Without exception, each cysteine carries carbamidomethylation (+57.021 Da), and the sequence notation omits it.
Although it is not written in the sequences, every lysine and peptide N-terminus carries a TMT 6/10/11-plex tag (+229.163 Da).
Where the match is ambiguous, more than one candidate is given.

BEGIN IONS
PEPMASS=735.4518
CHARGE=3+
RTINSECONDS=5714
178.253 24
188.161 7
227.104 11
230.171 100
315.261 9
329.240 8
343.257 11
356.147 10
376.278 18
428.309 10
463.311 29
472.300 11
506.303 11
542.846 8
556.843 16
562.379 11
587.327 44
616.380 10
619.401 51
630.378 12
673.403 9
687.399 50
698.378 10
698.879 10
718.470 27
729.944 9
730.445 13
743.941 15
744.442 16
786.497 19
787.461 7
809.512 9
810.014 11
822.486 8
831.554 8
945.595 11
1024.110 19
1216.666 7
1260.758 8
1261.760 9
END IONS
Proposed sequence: IEDKPAFNLVGVSK
Confidence: very high
Runners-up: none in contention
Modifications: only the fixed ones
Chemical formula: C93[13C]12H173N20[15N]3O27
Intensity explained: 69%
Backbone bonds with an ion: 12 of 13
Measured neutral mass: 2203.334 Da
Stretches of unproven order: P5-A6
Identified fragments:
intact tag	230.171
y4	619.401
b8++	687.399
b3	587.327
y2	463.311
y5	718.470
y1	376.278
b9++ M+1	744.442
b6++	556.843
b9++	743.941
b7++	630.378
b1	343.257
b2	472.300
y11++ M+1	810.014
y3	562.379
y7	945.595
y11++	809.512
a1	315.261
y10 M+1	1261.760
y10	1260.758
y6	831.554

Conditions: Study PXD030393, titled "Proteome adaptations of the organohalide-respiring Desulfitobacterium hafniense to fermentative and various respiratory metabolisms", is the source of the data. The sample analysed here came from Desulfitobacterium hafniense DCB-2. Recorded for this sample: strain: DCB-2; material: cells; extract: OFF-Gel peptide fraction; fraction: 07. Digestion was done with trypsin. Acquired on Orbitrap Fusion Lumos with HCD.